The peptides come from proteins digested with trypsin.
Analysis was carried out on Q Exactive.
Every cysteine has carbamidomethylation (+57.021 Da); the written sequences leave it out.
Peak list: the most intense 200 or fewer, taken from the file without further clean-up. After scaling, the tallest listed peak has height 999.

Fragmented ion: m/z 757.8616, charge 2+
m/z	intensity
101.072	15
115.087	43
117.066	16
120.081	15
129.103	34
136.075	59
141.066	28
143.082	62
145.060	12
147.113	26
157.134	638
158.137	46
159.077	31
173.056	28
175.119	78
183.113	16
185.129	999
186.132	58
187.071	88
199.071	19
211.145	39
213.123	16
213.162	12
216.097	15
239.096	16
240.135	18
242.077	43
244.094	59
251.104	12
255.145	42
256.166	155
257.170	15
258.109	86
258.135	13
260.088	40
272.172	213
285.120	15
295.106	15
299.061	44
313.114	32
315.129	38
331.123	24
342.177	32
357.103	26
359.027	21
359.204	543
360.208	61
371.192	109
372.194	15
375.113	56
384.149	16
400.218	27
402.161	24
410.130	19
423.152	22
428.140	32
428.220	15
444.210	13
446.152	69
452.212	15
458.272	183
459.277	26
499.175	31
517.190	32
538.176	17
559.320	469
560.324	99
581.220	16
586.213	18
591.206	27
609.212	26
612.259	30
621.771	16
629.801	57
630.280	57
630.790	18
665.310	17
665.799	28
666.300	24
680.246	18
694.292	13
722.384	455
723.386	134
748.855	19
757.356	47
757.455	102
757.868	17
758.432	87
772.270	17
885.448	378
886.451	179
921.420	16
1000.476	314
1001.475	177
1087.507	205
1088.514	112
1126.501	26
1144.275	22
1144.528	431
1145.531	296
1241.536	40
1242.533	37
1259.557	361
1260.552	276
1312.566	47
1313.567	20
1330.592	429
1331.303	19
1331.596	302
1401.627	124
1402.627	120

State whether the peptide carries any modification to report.
No.

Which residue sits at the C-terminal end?
Arginine, i.e. R.

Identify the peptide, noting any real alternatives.
1. IAADGSDYYTVSPR, probability 0.99

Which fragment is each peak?
internal AA-CO 115.087
internal GS-CO 117.066
imm. Y 136.075
internal AA 143.082
internal GS 145.060
a2 157.134
a2 M+1 158.137
internal AD-CO 159.077
internal DG 173.056
y1 175.119
b2 185.129
b2 M+1 186.132
internal AD 187.071
internal DGS-H2O 242.077
internal ADG 244.094
y2-NH3 255.145
b3 256.166
b3 M+1 257.170
internal AAD 258.109
internal DGS 260.088
y2 272.172
internal AADG 315.129
internal ADGS 331.123
y3-NH3 342.177
y3 359.204
y3 M+1 360.208
b4 371.192
b4 M+1 372.194
internal DGSD 375.113
internal GSDY 423.152
y4 458.272
y4 M+1 459.277
y5 559.320
y5 M+1 560.324
b7-H2O 612.259
y11-NH3 2+ 621.771
b7 630.280
y12 2+ 665.799
y12 2+ M+1 666.300
y6 722.384
y6 M+1 723.386
prec-H2O 2+ 748.855
y7 885.448
y7 M+1 886.451
y8 1000.476
y8 M+1 1001.475
y9 1087.507
y9 M+1 1088.514
y10 1144.528
y10 M+1 1145.531
y11-H2O 1241.536
y11-H2O M+1 1242.533
y11 1259.557
y11 M+1 1260.552
y12 1330.592
y12 M+1 1331.596
y13 1401.627
y13 M+1 1402.627

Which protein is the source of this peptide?
Glutathione S-transferase, C-terminal domain protein (C7S16_1468, A0AAW9D775, Burkholderia thailandensis), residues 37 to 50.

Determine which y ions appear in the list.
y1, y2, y3, y4, y5, y6, y7, y8, y9, y10, y11, y12 and y13.